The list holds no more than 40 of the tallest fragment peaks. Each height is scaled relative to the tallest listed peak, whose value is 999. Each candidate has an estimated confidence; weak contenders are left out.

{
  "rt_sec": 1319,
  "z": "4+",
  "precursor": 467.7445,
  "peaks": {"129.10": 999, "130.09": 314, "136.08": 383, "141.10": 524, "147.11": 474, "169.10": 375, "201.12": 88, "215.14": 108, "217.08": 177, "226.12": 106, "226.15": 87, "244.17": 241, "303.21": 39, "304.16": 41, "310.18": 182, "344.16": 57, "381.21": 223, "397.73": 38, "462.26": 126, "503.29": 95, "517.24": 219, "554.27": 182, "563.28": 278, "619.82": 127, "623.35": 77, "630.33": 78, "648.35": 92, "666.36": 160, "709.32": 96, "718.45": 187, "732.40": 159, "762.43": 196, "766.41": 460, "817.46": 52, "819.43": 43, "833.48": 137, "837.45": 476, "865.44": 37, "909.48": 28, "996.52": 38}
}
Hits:
* LM(ox)QQLLESDKYAERK (0.99)
Mods: oxidation on M2
Formula: C80H134N22O27S
Calculated mass: 1866.9509 Da
Error: -1.1 ppm
Intensity explained: 45%
Bonds covered: 10 of 14
Organism: Homo sapiens
Neutral mass: 1866.949 Da
Peak identities: y1-H2O (129.10) | y1 (147.11) | Imm-Y (136.08) | y1-NH3 (130.09) | y9++ (563.28) | b4 (517.24) | y9-H2O++ (554.27) | y5 (666.36) | y10++ (619.82) | y4 (503.29) | y5-H2O (648.35) | b5 (630.33) | y2 (303.21) | y6++ (397.73) | y8 (996.52) | y7 (909.48)

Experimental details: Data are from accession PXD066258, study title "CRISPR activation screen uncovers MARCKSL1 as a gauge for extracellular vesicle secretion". The sample material stems from Homo sapiens. The digest was prepared with trypsin. Fragment ions were generated by HCD.